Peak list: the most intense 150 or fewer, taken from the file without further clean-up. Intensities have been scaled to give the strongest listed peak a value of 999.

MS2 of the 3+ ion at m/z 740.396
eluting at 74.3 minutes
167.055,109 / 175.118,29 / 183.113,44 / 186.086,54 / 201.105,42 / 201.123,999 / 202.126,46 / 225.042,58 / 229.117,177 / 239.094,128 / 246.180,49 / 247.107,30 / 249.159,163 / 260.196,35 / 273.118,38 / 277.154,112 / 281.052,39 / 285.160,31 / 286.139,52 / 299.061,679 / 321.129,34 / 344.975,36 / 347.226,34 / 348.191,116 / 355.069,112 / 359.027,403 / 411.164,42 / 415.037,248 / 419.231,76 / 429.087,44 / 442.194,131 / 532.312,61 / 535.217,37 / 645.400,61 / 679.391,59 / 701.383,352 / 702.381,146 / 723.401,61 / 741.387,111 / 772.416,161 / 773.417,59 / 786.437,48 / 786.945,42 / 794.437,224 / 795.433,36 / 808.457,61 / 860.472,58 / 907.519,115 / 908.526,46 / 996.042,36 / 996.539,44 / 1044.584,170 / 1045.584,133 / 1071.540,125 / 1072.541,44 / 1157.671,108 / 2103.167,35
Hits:
- DLGGGTFDVSLLHIAGGVYTVK [near certain]
Mods: none
Molecular formula: C101H159N25O31
Theoretical neutral mass: 2218.1634 Da
Explained intensity: 38%
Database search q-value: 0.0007
Measured neutral mass: 2218.166 Da
Cleavage: one end was not made by the enzyme
Order taken from the database: D1-L2, G4-F7, D8-V9, S10-L11, G16-Y19, V21-K22
Peak identities:
186.086,internal-AGG
201.123,a2
202.126,a2 iso1
229.117,b2
246.180,y2
273.118,internal-GGGT
286.139,b3
347.226,y3
679.391,y13++
723.401,y7
786.437,y15++
786.945,y15++ iso1
794.437,y8
795.433,y8 iso1
907.519,y9
908.526,y9 iso1
1044.584,y10
1045.584,y10 iso1
1157.671,y11

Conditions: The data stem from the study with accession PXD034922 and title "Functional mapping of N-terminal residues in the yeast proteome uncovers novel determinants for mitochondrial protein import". Species sampled: Saccharomyces cerevisiae. Experimental condition: strain: BY4741; material: cells; genotype: NAT3-protein A tagged; treatment: bait Nat3p (NatB); extract: IgG affinity purification of translating ribosomes (sel-TRAP). Digest: trypsin. Fragment spectra were generated by HCD and measured on Q Exactive.